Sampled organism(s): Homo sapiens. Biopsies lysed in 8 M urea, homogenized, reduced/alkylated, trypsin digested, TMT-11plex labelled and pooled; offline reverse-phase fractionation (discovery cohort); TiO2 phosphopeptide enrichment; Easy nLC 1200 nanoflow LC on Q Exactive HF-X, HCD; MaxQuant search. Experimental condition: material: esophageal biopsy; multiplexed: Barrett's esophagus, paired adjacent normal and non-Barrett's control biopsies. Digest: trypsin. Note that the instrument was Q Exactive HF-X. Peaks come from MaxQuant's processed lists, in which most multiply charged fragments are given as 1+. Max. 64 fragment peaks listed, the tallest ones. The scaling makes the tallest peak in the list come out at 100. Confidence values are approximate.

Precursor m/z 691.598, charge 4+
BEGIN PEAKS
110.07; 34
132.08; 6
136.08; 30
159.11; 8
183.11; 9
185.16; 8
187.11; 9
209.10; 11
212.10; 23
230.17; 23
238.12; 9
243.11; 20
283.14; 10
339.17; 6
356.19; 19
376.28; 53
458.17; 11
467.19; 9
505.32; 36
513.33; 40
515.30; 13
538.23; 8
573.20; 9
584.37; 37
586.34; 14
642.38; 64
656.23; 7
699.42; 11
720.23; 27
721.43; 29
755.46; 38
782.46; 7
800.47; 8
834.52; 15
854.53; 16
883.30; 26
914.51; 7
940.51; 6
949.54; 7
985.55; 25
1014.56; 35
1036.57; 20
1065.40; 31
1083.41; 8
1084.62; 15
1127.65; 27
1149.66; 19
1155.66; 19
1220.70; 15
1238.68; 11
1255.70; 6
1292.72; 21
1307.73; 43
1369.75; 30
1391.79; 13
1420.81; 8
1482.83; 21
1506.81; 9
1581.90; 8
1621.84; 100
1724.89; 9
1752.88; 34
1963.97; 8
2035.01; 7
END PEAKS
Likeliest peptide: M[Oxidation]PC[Carbamidomethyl]AEDYLSVVLNQLC[Carbamidomethyl]VLHEK[TMT6plex] (prob. 70%) or MP[Oxidation]C[Carbamidomethyl]AEDYLSVVLNQLC[Carbamidomethyl]VLHEK[TMT6plex] (prob. 25%)
The peaks do not settle the modification site.
From protein: Albumin (ALB, P02768); Location: 470-490
Fragment ions for the leading candidate: [(110.07, "imm H"), (136.08, "imm Y"), (159.11, "internal SV-CO"), (187.11, "internal SV"), (230.17, "intact tag"), (243.11, "internal NQ"), (356.19, "internal LNQ"), (376.28, "y1+"), (458.17, "internal PC[Carbamidomethyl]AE"), (505.32, "y2+"), (573.20, "internal PC[Carbamidomethyl]AED"), (642.38, "y3+"), (656.23, "b6-CH4SO+"), (720.23, "b6+"), (755.46, "y4+"), (854.53, "y5+"), (883.30, "b7+"), (1014.56, "y6+"), (1065.40, "b9-H2O+"), (1083.41, "b9+"), (1127.65, "y7+"), (1238.68, "y8-NH3+"), (1255.70, "y8+"), (1369.75, "y9+"), (1482.83, "y10+"), (1581.90, "y11+")]